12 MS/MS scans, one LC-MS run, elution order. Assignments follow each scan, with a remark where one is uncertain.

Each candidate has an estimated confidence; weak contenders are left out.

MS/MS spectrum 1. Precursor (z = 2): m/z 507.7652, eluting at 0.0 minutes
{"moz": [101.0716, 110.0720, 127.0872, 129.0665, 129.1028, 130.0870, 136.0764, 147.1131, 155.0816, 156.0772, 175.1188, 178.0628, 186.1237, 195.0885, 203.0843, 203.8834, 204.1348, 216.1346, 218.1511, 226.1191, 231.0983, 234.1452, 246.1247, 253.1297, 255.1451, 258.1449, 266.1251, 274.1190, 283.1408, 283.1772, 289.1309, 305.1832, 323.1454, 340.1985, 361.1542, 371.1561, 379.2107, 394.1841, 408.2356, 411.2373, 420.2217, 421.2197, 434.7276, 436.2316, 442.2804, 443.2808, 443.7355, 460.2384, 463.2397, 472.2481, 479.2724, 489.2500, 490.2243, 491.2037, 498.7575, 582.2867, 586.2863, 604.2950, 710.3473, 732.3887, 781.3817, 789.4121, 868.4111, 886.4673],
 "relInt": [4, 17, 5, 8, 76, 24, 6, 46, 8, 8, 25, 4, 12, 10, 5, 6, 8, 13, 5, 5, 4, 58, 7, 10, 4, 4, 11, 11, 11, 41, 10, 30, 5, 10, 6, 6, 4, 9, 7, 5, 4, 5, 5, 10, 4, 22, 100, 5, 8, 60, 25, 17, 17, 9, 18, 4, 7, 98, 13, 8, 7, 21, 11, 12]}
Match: AGPGKPSDASK
Assignment confidence: 99%
Modifications: none
Intensity explained: 71%
Species: Homo sapiens
Order taken from the database: P6-D8
Annotated peaks: 147.1131 y1, 234.1452 y2, 305.1832 y3, 604.2950 y6, 732.3887 y7, 789.4121 y8, 886.4673 y9, 443.7355 y9 2+, 472.2481 y10 2+, 129.0665 b2, 226.1191 b3, 283.1408 b4, 411.2373 b5, 710.3473 b8, 781.3817 b9, 868.4111 b10, 129.1028 y1-H2O, 130.0870 y1-NH3, 216.1346 y2-H2O, 586.2863 y6-H2O, 434.7276 y9-H2O 2+, 463.2397 y10-H2O 2+, 101.0716 a2, 255.1451 a4, 498.7575 prec-H2O 2+, 127.0872 internal-GP-CO, 155.0816 internal-GP, 186.1237 internal-GK, 283.1772 internal-PGK, 340.1985 internal-GPGK, 371.1561 internal-PSDA, 582.2867 internal-PGKPSD

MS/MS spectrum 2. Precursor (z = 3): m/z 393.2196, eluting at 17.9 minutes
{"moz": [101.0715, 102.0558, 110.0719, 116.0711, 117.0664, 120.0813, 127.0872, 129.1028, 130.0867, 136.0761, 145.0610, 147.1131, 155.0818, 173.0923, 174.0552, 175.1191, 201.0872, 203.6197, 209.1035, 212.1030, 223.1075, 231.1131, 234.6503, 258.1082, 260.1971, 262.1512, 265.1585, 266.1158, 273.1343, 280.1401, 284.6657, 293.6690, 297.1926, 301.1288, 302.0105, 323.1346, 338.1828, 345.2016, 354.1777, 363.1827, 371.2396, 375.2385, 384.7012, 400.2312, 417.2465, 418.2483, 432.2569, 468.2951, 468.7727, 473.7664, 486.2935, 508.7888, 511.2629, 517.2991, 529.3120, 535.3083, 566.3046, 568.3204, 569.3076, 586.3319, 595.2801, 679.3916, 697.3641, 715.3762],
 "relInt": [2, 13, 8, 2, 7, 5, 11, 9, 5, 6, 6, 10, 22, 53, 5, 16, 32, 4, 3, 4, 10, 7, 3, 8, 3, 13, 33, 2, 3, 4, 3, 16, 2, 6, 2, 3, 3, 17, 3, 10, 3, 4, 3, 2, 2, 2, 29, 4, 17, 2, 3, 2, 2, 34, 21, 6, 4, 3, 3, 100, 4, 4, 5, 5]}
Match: GSPTRPNPPVR
Assignment confidence: 99%
Modifications: none
Intensity explained: 18%
Species: Homo sapiens
Order taken from the database: G1-S2, P6-N7, P9-V10
Annotated peaks: 175.1191 y1, 371.2396 y3, 468.2951 y4, 234.6503 y4 2+, 679.3916 y6, 418.2483 y7 2+, 468.7727 y8 2+, 517.2991 y9 2+, 345.2016 y9 3+, 145.0610 b2, 508.7888 y9-NH3 2+, 117.0664 a2

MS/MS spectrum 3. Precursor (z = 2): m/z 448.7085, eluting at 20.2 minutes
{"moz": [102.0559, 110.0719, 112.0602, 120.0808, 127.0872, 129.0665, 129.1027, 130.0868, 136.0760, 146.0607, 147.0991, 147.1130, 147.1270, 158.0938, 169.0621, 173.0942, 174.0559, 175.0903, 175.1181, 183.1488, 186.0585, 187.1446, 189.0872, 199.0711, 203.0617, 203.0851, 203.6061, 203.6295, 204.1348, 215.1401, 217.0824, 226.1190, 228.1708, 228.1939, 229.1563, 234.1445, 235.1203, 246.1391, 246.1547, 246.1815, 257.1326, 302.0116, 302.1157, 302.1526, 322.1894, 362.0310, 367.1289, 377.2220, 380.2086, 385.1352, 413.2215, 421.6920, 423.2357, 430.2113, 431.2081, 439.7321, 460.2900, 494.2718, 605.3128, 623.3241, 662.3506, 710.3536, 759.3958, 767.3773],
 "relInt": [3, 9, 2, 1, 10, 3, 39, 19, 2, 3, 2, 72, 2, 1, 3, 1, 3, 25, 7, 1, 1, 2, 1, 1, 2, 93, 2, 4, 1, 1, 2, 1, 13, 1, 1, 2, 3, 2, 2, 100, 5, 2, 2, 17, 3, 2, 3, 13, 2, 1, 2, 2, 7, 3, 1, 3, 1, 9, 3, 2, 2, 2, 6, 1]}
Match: EGSEATFR
Assignment confidence: 90%
Modifications: none
Intensity explained: 8%
Species: Homo sapiens
Order taken from the database: none
Annotated peaks: 175.1181 y1, 322.1894 y2, 423.2357 y3, 494.2718 y4, 623.3241 y5, 710.3536 y6, 767.3773 y7, 158.0938 y1-NH3, 605.3128 y5-H2O, 169.0621 b2-H2O, 385.1352 b4-H2O, 102.0559 a1, 120.0808 imm. F

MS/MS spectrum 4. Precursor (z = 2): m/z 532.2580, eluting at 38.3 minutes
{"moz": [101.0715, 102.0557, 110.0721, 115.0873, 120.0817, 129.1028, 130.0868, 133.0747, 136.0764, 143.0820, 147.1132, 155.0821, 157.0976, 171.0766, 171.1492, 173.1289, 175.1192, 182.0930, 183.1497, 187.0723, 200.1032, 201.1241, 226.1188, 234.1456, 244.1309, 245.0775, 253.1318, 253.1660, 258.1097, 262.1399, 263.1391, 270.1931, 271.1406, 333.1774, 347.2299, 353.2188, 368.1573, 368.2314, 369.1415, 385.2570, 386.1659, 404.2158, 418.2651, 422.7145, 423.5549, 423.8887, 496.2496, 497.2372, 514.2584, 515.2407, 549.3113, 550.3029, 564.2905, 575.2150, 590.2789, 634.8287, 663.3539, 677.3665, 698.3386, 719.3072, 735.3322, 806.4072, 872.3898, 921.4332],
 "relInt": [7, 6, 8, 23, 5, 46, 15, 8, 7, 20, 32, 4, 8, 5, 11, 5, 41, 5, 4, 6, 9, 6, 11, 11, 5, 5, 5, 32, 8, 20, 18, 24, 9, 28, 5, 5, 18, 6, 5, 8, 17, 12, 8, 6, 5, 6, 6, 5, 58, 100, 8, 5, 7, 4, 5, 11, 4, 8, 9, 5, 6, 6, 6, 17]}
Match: AADEQMALSK
Assignment confidence: 99%
Modifications: none
Intensity explained: 27%
Species: Homo sapiens
Order taken from the database: none
Annotated peaks: 147.1132 y1, 234.1456 y2, 347.2299 y3, 418.2651 y4, 549.3113 y5, 677.3665 y6, 806.4072 y7, 921.4332 y8, 143.0820 b2, 258.1097 b3, 129.1028 y1-H2O, 130.0868 y1-NH3, 369.1415 b4-H2O, 115.0873 a2, 101.0715 imm. Q, 102.0557 imm. E

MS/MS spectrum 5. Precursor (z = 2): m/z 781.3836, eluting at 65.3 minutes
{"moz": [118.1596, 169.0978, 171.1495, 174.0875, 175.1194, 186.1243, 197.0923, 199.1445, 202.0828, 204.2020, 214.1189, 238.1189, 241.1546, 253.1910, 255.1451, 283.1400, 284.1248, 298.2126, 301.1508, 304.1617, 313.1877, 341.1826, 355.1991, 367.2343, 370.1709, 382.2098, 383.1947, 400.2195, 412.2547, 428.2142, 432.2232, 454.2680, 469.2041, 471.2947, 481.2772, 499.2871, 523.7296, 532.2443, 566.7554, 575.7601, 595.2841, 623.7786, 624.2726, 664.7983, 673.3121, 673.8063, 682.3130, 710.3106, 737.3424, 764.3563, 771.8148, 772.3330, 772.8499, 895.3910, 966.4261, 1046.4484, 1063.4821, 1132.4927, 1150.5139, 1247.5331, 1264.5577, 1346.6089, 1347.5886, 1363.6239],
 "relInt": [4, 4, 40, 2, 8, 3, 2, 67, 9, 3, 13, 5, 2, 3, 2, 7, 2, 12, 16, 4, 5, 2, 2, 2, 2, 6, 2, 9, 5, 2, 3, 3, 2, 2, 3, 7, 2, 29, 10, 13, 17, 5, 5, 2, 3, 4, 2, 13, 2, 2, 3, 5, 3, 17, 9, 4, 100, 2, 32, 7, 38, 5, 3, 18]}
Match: VVVNSPANADYQER
Assignment confidence: 99%
Modifications: none
Intensity explained: 90%
Species: Homo sapiens
Order taken from the database: N8-A9
Annotated peaks: 175.1194 y1, 304.1617 y2, 432.2232 y3, 595.2841 y4, 710.3106 y5, 895.3910 y7, 966.4261 y8, 1063.4821 y9, 532.2443 y9 2+, 1150.5139 y10, 575.7601 y10 2+, 1264.5577 y11, 1363.6239 y12, 682.3130 y12 2+, 199.1445 b2, 298.2126 b3, 412.2547 b4, 499.2871 b5, 1046.4484 y9-NH3, 523.7296 y9-NH3 2+, 1132.4927 y10-H2O, 566.7554 y10-H2O 2+, 1247.5331 y11-NH3, 623.7786 y11-H2O 2+, 624.2726 y11-NH3 2+, 1346.6089 y12-NH3, 673.3121 y12-H2O 2+, 673.8063 y12-NH3 2+, 481.2772 b5-H2O, 171.1495 a2, 471.2947 a5, 169.0978 internal-PA, 174.0875 internal-NS-CO, 186.1243 internal-VN-CO, 202.0828 internal-NS, 214.1189 internal-VN, 283.1400 internal-PAN, 301.1508 internal-VNS, 313.1877 internal-VVN, 370.1709 internal-NSPA, 400.2195 internal-VVNS, 469.2041 internal-PANAD

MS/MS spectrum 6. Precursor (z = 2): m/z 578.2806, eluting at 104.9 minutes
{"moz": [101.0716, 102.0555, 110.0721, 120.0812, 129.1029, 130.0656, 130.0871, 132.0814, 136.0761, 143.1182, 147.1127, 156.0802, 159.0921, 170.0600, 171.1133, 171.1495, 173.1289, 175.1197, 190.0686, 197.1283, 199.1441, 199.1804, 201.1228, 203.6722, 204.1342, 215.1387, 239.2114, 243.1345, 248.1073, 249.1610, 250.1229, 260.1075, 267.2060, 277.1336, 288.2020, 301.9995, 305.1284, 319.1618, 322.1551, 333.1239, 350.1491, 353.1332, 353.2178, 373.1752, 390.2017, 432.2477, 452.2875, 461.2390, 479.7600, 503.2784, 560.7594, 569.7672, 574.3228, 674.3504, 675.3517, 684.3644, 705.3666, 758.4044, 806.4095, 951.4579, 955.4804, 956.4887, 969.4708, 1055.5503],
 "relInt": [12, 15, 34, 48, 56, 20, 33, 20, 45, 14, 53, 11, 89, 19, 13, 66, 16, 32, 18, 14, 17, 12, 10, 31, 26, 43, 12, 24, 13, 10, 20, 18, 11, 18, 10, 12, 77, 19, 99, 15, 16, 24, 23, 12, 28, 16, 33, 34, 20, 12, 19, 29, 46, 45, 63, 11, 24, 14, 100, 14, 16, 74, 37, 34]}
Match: WYTMLANEK
Assignment confidence: 99%
Modifications: none
Intensity explained: 39%
Species: Homo sapiens
Order taken from the database: N7-E8
Annotated peaks: 147.1127 y1, 390.2017 y3, 461.2390 y4, 574.3228 y5, 705.3666 y6, 806.4095 y7, 969.4708 y8, 350.1491 b2, 129.1029 y1-H2O, 130.0871 y1-NH3, 373.1752 y3-NH3, 951.4579 y8-H2O, 322.1551 a2, 569.7672 prec-NH3 2+, 102.0555 imm. E, 136.0761 imm. Y, 159.0921 imm. W

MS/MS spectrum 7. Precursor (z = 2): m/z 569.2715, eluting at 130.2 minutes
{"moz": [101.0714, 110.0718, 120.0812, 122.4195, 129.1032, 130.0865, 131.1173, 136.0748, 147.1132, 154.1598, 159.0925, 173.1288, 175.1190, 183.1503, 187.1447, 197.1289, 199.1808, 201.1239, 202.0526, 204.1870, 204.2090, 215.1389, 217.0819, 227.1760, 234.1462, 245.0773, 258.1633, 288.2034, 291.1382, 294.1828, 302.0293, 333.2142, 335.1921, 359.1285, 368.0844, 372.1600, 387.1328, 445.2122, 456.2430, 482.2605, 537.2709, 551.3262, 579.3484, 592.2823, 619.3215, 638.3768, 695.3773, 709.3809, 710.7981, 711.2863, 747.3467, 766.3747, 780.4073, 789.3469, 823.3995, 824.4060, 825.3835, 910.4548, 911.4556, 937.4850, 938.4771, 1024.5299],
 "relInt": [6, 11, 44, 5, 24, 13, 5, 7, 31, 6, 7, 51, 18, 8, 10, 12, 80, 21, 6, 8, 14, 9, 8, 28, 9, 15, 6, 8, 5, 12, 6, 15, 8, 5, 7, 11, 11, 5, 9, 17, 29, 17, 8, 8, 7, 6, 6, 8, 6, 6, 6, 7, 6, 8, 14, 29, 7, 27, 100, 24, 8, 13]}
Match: (pyro)-QLM(ox)FHFTSK
Assignment confidence: 90%
Modifications: cyclisation to pyroglutamate on the N-terminus and oxidation on M3
Intensity explained: 22%
Species: Homo sapiens
Order taken from the database: Q1-M3
Annotated peaks: 147.1132 y1, 234.1462 y2, 335.1921 y3, 482.2605 y4, 619.3215 y5, 766.3747 y6, 372.1600 b3, 129.1032 y1-H2O, 130.0865 y1-NH3, 197.1289 a2, 101.0714 imm. Q, 110.0718 imm. H, 120.0812 imm. F

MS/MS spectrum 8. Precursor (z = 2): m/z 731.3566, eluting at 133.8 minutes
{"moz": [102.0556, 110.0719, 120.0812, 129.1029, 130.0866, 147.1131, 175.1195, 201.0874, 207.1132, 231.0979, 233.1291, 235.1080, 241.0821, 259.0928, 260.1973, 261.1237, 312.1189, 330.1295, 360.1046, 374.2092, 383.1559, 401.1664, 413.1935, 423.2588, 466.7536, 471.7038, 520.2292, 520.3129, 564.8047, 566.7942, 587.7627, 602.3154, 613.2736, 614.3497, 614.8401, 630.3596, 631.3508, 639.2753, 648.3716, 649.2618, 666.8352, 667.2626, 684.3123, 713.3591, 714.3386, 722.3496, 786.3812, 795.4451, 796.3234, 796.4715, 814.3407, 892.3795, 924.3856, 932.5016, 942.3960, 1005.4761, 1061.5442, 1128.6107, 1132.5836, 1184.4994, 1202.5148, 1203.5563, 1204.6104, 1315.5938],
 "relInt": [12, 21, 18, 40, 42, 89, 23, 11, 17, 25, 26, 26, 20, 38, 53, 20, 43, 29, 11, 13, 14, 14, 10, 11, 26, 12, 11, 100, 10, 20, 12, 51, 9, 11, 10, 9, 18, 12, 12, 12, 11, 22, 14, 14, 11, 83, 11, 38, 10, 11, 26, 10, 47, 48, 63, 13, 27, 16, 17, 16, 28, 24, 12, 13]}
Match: THC(cam)GNMLQPYLK
Assignment confidence: 90%
Modifications: carbamidomethylation on C3
Intensity explained: 49%
Species: Homo sapiens
Order taken from the database: T1-L7
Annotated peaks: 147.1131 y1, 260.1973 y2, 423.2588 y3, 520.3129 y4, 648.3716 y5, 814.3407 b7, 942.3960 b8, 471.7038 b8 2+, 520.2292 b9 2+, 1202.5148 b10, 1315.5938 b11, 129.1029 y1-H2O, 130.0866 y1-NH3, 631.3508 y5-NH3, 796.3234 b7-H2O, 924.3856 b8-H2O, 1184.4994 b10-H2O, 722.3496 prec-H2O 2+, 233.1291 internal-PY-CO, 261.1237 internal-PY, 374.2092 internal-PYL, 110.0719 imm. H

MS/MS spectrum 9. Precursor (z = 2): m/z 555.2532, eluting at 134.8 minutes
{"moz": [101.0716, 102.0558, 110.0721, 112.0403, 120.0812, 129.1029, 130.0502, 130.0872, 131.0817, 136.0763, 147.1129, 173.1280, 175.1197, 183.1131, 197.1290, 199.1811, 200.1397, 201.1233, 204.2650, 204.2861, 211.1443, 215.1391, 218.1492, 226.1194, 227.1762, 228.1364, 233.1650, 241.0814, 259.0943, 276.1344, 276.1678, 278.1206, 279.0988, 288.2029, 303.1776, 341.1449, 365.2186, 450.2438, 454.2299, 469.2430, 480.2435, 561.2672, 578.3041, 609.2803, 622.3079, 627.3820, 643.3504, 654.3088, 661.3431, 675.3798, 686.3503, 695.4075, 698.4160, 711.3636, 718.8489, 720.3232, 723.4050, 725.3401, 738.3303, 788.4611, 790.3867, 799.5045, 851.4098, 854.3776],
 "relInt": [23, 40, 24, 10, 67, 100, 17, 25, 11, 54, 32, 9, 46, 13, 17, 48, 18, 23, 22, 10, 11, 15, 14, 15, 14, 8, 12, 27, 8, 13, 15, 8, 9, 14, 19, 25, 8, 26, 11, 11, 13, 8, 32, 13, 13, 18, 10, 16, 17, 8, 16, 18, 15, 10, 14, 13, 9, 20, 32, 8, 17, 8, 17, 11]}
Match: (ac)-SELEEDFAK
Assignment confidence: 99%
Modifications: acetylation on the N-terminus
Intensity explained: 37%
Species: Homo sapiens
Order taken from the database: none
Annotated peaks: 147.1129 y1, 218.1492 y2, 365.2186 y3, 480.2435 y4, 609.2803 y5, 738.3303 y6, 851.4098 y7, 130.0502 b1, 259.0943 b2, 129.1029 y1-H2O, 130.0872 y1-NH3, 200.1397 y2-H2O, 201.1233 y2-NH3, 720.3232 y6-H2O, 241.0814 b2-H2O, 102.0558 a1, 120.0812 imm. F
Looks chimeric with: LLKPQDLEM(ox)QFQR [z=3] - 175.1197 y1, 227.1762 b2, 303.1776 y2, 450.2438 y3, 578.3041 y4, 695.4075 b6, 725.3401 y5, 854.3776 y6

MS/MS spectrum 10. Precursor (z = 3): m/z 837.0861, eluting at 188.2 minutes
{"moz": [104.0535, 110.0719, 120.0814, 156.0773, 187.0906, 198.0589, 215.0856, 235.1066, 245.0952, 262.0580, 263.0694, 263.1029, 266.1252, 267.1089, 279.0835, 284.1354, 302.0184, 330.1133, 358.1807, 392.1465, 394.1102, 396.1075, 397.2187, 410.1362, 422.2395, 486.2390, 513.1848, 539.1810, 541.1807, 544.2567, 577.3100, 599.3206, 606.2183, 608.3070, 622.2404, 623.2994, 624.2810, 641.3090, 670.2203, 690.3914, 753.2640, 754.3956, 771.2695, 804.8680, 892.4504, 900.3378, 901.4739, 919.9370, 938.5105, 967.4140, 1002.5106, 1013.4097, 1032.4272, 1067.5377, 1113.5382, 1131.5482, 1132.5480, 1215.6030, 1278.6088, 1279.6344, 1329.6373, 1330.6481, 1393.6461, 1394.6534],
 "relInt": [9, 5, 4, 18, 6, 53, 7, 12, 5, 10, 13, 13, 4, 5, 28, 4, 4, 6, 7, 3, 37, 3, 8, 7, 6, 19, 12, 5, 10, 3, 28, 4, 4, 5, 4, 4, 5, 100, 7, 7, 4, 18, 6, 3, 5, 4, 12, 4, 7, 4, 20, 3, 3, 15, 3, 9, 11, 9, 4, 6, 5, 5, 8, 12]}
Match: DFLPVVPHPYEPPEPSFDTVAR
Assignment confidence: 90%
Modifications: none
Intensity explained: 14%
Species: Homo sapiens
Order taken from the database: D1-F2, P4-V6, P7-E11, P12-E14, P15-V20, A21-R22
Annotated peaks: 892.4504 y8, 1215.6030 y11, 608.3070 y11 2+, 919.9370 y16 2+, 1067.5377 y19 2+, 263.1029 b2, 1132.5480 b20 2+, 245.0952 b2-H2O, 358.1807 b3-H2O, 235.1066 a2, 110.0719 imm. H, 120.0814 imm. F

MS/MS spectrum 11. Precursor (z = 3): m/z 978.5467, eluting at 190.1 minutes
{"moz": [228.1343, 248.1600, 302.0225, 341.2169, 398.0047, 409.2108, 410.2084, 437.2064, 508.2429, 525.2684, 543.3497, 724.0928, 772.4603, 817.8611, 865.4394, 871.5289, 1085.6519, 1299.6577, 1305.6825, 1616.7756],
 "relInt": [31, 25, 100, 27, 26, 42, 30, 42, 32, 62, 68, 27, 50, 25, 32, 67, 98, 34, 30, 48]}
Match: QPDLAPGLTTIGASPTQTVTLVTQPVVTK
Assignment confidence: 60%
Annotated peaks: 248.1600 y2, 543.3497 y5, 772.4603 y7, 871.5289 y8, 1085.6519 y10, 525.2684 b5, 437.2064 b4-NH3, 508.2429 b5-NH3, 1305.6825 b14-NH3

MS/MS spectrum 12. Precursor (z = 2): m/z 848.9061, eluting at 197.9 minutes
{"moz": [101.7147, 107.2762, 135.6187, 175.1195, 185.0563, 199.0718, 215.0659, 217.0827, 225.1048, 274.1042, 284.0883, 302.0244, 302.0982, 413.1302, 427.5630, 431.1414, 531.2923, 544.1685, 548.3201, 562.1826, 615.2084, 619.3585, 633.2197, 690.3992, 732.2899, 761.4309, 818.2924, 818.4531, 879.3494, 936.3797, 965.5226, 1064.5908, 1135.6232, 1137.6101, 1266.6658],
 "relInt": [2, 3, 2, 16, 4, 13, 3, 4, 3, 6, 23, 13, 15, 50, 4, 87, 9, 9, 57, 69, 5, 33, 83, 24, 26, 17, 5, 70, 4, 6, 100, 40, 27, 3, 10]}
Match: (ac)-GDSEMAVFGAAAPYLR
Assignment confidence: 99%
Modifications: acetylation on the N-terminus
Intensity explained: 95%
Species: Homo sapiens
Order taken from the database: G1-D2, P13-L15
Annotated peaks: 175.1195 y1, 548.3201 y4, 619.3585 y5, 690.3992 y6, 761.4309 y7, 818.4531 y8, 965.5226 y9, 1064.5908 y10, 1135.6232 y11, 1266.6658 y12, 215.0659 b2, 302.0982 b3, 431.1414 b4, 562.1826 b5, 633.2197 b6, 732.2899 b7, 879.3494 b8, 936.3797 b9, 531.2923 y4-NH3, 284.0883 b3-H2O, 413.1302 b4-H2O, 544.1685 b5-H2O, 615.2084 b6-H2O, 274.1042 a3, 199.0718 internal-SE-H2O, 217.0827 internal-SE

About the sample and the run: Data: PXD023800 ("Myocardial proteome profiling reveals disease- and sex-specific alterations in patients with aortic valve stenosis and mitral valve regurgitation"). Sample from Homo sapiens. Conditions of this sample: run type: pooled QC; method: Q Exactive HF-X, label-free data-dependent acquisition, unfractionated. Proteins were digested with trypsin. Fragmented using HCD.